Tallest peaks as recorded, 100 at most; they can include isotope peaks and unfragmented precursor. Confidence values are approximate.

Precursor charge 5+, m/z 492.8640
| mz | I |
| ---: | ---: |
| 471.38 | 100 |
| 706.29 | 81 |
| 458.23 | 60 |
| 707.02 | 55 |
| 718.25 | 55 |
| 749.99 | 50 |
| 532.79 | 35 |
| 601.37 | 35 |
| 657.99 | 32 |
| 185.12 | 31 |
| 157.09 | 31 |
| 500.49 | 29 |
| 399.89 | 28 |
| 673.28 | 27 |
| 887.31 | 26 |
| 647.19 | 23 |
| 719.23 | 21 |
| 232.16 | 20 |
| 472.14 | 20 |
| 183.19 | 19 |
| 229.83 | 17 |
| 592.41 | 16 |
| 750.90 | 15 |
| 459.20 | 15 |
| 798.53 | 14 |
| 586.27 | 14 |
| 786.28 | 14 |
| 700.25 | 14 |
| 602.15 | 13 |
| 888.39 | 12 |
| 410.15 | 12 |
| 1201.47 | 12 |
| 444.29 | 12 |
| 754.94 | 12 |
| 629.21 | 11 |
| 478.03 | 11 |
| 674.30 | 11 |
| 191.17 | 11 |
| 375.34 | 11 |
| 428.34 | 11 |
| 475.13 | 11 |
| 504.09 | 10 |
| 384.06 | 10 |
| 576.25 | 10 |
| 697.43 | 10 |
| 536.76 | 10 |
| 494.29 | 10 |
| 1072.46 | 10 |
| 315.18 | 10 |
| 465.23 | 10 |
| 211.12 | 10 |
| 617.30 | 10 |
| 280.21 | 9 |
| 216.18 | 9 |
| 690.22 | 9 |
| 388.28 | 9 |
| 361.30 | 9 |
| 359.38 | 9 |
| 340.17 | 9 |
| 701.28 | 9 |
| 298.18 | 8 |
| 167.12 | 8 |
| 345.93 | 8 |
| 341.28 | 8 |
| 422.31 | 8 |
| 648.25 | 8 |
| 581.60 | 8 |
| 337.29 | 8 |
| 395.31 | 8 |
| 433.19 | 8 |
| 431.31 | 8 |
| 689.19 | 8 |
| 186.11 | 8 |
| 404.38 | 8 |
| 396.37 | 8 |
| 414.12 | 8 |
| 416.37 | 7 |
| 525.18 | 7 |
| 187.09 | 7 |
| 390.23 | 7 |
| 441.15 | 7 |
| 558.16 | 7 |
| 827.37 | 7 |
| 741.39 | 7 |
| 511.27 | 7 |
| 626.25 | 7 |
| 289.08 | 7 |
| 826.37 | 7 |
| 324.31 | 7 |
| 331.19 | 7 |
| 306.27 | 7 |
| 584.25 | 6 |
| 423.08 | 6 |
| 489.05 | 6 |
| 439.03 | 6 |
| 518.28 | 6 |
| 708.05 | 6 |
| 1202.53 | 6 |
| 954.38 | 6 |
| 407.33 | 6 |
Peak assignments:
| m/z | ion |
|---|---|
| 157.09 | y1-H2O |
| 229.83 | y4(2+) |
| 232.16 | y2 |
| 289.08 | b2 |
| 324.31 | b6(2+) |
| 337.29 | y6(2+) |
| 388.28 | b3 |
| 439.03 | y11(3+) |
| 441.15 | y4-NH3 |
| 444.29 | y8(2+) |
| 458.23 | y4 |
| 459.20 | y4+i |
| 471.38 | y12(3+) |
| 489.05 | b4 |
| 500.49 | y13(3+) |
| 532.79 | y14(3+) |
| 536.76 | y9(2+) |
| 558.16 | b5-H2O |
| 576.25 | b5 |
| 586.27 | y5 |
| 601.37 | y10(2+) |
| 629.21 | b6-H2O or y17(3+) |
| 647.19 | b6 |
| 648.25 | b6+i |
| 657.99 | y11(2+) |
| 673.28 | y6 |
| 674.30 | y6+i |
| 700.25 | b7-H2O |
| 706.29 | y12(2+) |
| 718.25 | b7 |
| 719.23 | b7+i |
| 749.99 | y13(2+) |
| 786.28 | y7 |
| 798.53 | y14(2+) |
| 887.31 | y8 |
| 888.39 | y8+i |
| 1072.46 | y9 |
| 1201.47 | y10 |
| 1202.53 | y10+i |
Possible identities:
#1 C[Carbamidomethyl]KVTSAAFPSPIEK[Carbamidomethyl]TISKPEGR: 0.75
#2 C[Carbamidomethyl]KVTSAAFPSPIE[Carbamidomethyl]KTISKPEGR: 0.10

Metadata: The sample originates from Plasmodium berghei ANKA. Experimental condition: strain: ANKA; material: purified gametocytes; extract: co-immunoprecipitation, on-bead trypsin digest. The protease used was trypsin. Note that the instrument was Orbitrap Fusion Lumos. Fragment m/z values are accurate only to about 0.5.